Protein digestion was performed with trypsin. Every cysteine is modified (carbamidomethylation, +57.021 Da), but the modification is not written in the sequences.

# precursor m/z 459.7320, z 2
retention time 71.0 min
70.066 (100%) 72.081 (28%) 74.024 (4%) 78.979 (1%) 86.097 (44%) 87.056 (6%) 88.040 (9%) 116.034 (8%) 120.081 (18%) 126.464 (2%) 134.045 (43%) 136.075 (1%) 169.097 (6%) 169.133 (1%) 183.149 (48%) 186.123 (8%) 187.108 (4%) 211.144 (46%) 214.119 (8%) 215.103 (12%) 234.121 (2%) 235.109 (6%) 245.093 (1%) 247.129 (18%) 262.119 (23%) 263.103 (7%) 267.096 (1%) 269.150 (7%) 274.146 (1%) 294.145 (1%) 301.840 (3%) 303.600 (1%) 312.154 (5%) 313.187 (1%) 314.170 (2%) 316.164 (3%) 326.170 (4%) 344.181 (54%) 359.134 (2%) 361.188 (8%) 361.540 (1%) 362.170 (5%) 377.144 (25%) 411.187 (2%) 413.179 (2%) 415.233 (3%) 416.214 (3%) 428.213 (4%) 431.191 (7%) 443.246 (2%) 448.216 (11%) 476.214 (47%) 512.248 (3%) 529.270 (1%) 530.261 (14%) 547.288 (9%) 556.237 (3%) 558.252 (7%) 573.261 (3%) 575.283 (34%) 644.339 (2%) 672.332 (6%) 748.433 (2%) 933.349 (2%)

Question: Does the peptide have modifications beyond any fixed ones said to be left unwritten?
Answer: No modifications to list.

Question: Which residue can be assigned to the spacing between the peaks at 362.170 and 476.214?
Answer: The distance between the peaks is 114.044, which fits the residue mass of asparagine (N), 114.043.

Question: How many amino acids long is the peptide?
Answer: 8 residues long.

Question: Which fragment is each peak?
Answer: 134.045 is y1 | 247.129 is y2 | 344.181 is y3 | 443.246 is y4 | 215.103 is b2 | 362.170 is b3 | 476.214 is b4 | 575.283 is b5 | 672.332 is b6 | 116.034 is y1-H2O | 326.170 is y3-H2O | 558.252 is b5-NH3 | 187.108 is a2 | 448.216 is a4 | 547.288 is a5 | 644.339 is a6 | 183.149 is internal PL-CO | 186.123 is internal NV-CO | 211.144 is internal PL | 214.119 is internal NV | 235.109 is internal DF-CO | 262.119 is internal FN | 263.103 is internal DF | 361.188 is internal FNV | 377.144 is internal DFN | 70.066 is Imm-P | 72.081 is Imm-V | 86.097 is Imm-L/I | 87.056 is Imm-N | 88.040 is Imm-D | 120.081 is Imm-F

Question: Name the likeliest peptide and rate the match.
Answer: VDFNVPLD (very high)

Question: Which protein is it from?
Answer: Phosphoglycerate kinase (SMACR_03048, A0A8S8ZW14), residues 23 to 30.

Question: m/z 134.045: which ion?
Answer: Assignment for m/z 134.045: y1, i.e. the last residue (D), charge 1+.

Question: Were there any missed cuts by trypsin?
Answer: The peptide contains none.

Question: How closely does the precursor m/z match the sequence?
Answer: The computed m/z is 459.7320; the error is therefore 0.0 ppm.